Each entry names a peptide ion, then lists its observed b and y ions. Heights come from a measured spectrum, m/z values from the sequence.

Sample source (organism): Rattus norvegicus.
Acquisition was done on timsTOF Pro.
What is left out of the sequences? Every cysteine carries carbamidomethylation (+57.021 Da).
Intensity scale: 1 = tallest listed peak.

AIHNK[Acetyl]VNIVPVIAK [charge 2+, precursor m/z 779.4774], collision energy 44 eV
218.15=0.72 y2
322.19=0.50 b3
331.23=0.35 y3
430.30=0.14 y4
436.23=0.59 b4
527.36=1.00 y5
606.34=0.42 b5
626.42=0.38 y6
705.40=0.62 b6
739.51=0.19 y7
819.45=0.37 b7
853.55=0.38 y8
932.53=0.76 b8
952.62=0.48 y9
1031.60=0.42 b9
1122.72=0.19 y10
1128.65=0.35 b10
1227.72=0.31 b11
1236.77=0.33 y11
1340.80=0.07 b12
1373.83=0.33 y12

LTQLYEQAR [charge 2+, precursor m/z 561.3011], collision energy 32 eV
215.14=0.17 b2
246.16=0.17 y2
343.20=0.27 b3
374.21=0.19 y3
456.28=0.15 b4
503.26=0.26 y4
666.32=1.00 y5
779.40=0.33 y6
876.45=0.15 b7
907.46=0.61 y7
947.48=0.20 b8
1008.51=0.12 y8

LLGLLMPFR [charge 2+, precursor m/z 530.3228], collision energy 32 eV
227.18=0.18 b2
284.20=0.24 b3
419.24=0.21 y3
510.36=0.14 b5
550.28=0.25 y4
663.36=1.00 y5
776.45=0.33 y6
833.47=0.85 y7
946.55=0.46 y8

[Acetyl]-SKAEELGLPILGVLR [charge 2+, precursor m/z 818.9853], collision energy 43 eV
258.14=0.25 b2
288.20=0.29 y2
329.18=0.65 b3
387.27=0.21 y3
444.29=0.25 y4
458.22=0.17 b4
557.38=0.29 y5
587.27=0.45 b5
670.46=0.14 y6
700.35=0.27 b6
757.37=0.25 b7
767.51=1.00 y7
870.46=0.31 b8
880.60=0.34 y8
937.62=0.99 y9
1050.70=0.32 y10
1179.75=0.33 y11
1193.68=0.14 b11
1308.79=0.11 y12
1379.83=0.13 y13